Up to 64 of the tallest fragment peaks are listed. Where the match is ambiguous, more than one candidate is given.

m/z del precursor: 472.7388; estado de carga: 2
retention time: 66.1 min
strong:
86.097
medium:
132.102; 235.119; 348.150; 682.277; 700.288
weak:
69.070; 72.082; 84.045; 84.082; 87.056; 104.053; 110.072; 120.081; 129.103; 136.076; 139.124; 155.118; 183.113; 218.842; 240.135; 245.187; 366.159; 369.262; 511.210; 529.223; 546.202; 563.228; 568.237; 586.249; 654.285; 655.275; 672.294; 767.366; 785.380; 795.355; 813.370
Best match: HPMYGNIL 99%
PTMs: none | Chemical formula: C43H65N11O11S | Calculated monoisotopic mass: 943.4586 Da | Mass error: +4.7 ppm | Protein match: Protein SEC13 homolog (SEC13, P55735) | Precursor neutral mass: 943.463 Da | Order not fixed by the main ion series: H1-P2
Identified fragments: {"L/I immonium": 86.10, "b6": 700.29, "y1": 132.10, "b6-H2O": 682.28, "b2": 235.12, "b3-H2O": 348.15, "Y immonium": 136.08, "b5": 586.25, "b4": 529.22, "a7": 785.38, "N immonium": 87.06, "H immonium": 110.07, "b7-H2O": 795.36, "b7": 813.37, "int. PMYGN": 563.23, "a6": 672.29, "b3": 366.16, "y2": 245.19, "b5-H2O": 568.24, "M immonium": 104.05, "b4-H2O": 511.21}

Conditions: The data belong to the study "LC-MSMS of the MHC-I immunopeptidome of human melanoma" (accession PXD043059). Sample: Homo sapiens. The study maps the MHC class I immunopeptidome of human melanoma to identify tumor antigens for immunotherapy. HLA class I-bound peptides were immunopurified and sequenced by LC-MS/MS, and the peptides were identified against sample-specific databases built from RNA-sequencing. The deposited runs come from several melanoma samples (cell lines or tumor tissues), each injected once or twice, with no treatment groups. The sample: extract: MHC class I immunoprecipitated peptides. Peptides analyzed as is, no protease digest. Data acquired on orbitrap.